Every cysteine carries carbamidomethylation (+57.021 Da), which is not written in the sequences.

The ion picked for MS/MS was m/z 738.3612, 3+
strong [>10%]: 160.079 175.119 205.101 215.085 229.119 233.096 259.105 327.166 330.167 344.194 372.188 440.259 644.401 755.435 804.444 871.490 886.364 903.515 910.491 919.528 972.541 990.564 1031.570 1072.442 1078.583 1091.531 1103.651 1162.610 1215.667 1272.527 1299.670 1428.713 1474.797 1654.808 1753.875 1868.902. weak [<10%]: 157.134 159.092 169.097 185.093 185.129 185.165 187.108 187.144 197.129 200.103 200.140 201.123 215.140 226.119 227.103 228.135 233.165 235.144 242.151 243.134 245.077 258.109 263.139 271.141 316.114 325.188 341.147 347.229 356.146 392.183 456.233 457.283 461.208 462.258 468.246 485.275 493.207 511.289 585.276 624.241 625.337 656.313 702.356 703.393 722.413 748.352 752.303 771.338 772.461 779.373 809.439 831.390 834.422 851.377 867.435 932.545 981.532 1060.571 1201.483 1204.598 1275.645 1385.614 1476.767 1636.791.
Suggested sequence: AADEAYALGGDTPATSYLDIAK, probability 90%
PTMs: none
Molecular formula: C97H149N23O36
Calculated mass: 2212.0536 Da
Error: +3.7 ppm
Intensity explained: 9%
Cleavages seen: 6 of 21
From protein: biotin carboxylase (accC, A0ABY3YZE2)
Position in protein: 43-64
Organism: Streptomyces rimosus
Order taken from the database: A1-D3, E4-T12, Y17-K22
Interpreted peaks:
- y2-H2O, 200.140
- y2-NH3, 201.123
- b3, 258.109
- y6, 722.413
- y7, 809.439
- y8, 910.491
- y9, 981.532
- y10-H2O, 1060.571
- y10, 1078.583
- y11-NH3, 1162.610

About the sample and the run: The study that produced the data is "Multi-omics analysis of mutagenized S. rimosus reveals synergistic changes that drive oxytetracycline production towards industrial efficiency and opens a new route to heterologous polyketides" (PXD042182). The sample comes from Streptomyces rimosus subsp. rimosus. Glass-bead lysis in ammonium bicarbonate, trifluoroethanol, DTT/iodoacetamide, trypsin digestion, SepPak cleanup; nanoLC C18 67 min gradient on Q Exactive Plus, data-dependent top 10 HCD; MaxQuant label-free quantification. Sample conditions: material: cells. Protease for the digest: trypsin. Peaks come from MaxQuant's processed lists, in which most multiply charged fragments are given as 1+.